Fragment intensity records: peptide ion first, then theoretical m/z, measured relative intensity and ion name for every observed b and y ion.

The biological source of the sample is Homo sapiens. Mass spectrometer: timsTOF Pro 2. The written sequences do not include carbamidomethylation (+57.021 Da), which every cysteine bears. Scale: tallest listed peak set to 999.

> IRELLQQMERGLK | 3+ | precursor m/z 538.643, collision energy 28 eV
mass=260.197, height=31 [y2]
mass=377.235, height=639 [b6 2+]
mass=399.235, height=433 [b3]
mass=431.234, height=486 [y7 2+]
mass=473.319, height=251 [y4]
mass=495.263, height=423 [y8 2+]
mass=512.319, height=915 [b4]
mass=602.362, height=594 [y5]
mass=608.348, height=346 [y10 2+]
mass=625.403, height=999 [b5]
mass=649.356, height=594 [b10 2+]
mass=672.869, height=447 [y11 2+]
mass=677.867, height=349 [b11 2+]
mass=733.403, height=318 [y6]
mass=734.409, height=933 [b12 2+]
mass=753.462, height=479 [b6]
mass=861.461, height=189 [y7]
mass=881.520, height=325 [b7]
mass=989.520, height=238 [y8]
mass=1012.561, height=31 [b8]
mass=1141.603, height=196 [b9]

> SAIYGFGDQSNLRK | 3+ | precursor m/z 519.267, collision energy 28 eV
mass=272.160, height=200 [b3]
mass=303.214, height=258 [y2]
mass=373.219, height=334 [y6 2+]
mass=416.298, height=223 [y3]
mass=430.733, height=223 [y7 2+]
mass=459.244, height=311 [y8 2+]
mass=530.341, height=223 [y4]
mass=532.778, height=402 [y9 2+]
mass=561.289, height=994 [y10 2+]
mass=617.373, height=324 [y5]
mass=642.820, height=999 [y11 2+]
mass=699.362, height=357 [y12 2+]
mass=705.344, height=309 [b13 2+]
mass=745.432, height=559 [y6]
mass=860.458, height=276 [y7]
mass=917.480, height=142 [y8]
mass=939.421, height=119 [b9]
mass=1064.548, height=96 [y9]
mass=1121.570, height=233 [y10]
mass=1284.633, height=180 [y11]

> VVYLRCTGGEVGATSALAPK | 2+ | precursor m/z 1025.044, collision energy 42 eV
mass=315.203, height=536 [y3]
mass=362.207, height=862 [b3]
mass=586.356, height=579 [y6]
mass=631.393, height=558 [b5]
mass=815.462, height=610 [y9]
mass=1135.556, height=999 [b10]
mass=1362.683, height=673 [b13]

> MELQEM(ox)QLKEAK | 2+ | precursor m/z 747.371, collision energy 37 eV
mass=218.150, height=370 [y2]
mass=261.090, height=951 [b2]
mass=347.193, height=709 [y3]
mass=374.174, height=572 [b3]
mass=475.287, height=822 [y4]
mass=588.372, height=790 [y5]
mass=631.276, height=999 [b5]
mass=716.430, height=548 [y6]
mass=778.311, height=467 [b6]
mass=863.466, height=338 [y7]
mass=906.370, height=628 [b7]
mass=992.508, height=628 [y8]
mass=1019.454, height=483 [b8]
mass=1120.567, height=218 [y9]
mass=1233.651, height=516 [y10]
mass=1276.591, height=483 [b10]
mass=1362.693, height=338 [y11]